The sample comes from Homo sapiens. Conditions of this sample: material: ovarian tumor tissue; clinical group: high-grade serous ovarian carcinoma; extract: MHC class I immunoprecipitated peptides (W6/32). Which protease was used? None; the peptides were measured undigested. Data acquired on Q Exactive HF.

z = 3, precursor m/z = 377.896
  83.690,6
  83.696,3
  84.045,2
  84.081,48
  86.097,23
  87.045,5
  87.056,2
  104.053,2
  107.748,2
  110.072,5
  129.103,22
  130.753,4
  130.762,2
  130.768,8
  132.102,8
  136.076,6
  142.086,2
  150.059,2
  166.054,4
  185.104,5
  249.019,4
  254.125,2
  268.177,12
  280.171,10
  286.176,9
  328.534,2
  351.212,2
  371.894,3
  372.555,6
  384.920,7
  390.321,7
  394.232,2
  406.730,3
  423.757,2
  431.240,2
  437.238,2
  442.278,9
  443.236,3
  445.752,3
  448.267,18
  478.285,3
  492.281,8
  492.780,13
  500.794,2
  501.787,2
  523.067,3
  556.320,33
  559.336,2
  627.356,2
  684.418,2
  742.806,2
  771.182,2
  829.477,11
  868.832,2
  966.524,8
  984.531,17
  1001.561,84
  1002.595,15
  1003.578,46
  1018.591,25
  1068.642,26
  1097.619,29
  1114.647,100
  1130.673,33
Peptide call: KRYKNRPGL
Conf.: 0.99
Lower-ranked matches: none
Molecular formula: C50H86N18O12 | Matched intensity: 35% | Backbone bonds with an ion: 6 of 8 | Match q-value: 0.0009 | Residues the ladder does not order: R2-Y3, P7-G8
Matched peaks: 132.102 -> y1 | 286.176 -> y3 | 442.278 -> y4 | 556.320 -> y5 | 684.418 -> y6 | 1003.578 -> y8 | 448.267 -> b3 | 423.757 -> b6^2 | 500.794 -> b8^2 | 268.177 -> b2-17 | 431.240 -> b3-17 | 559.336 -> b4-17 | 280.171 -> b4-17^2 | 829.477 -> b6-17 | 492.281 -> b8-17^2 | 371.894 -> precursor-18^3 | 84.081 -> immonium K-17 | 86.097 -> immonium L/I | 87.056 -> immonium N | 136.076 -> immonium Y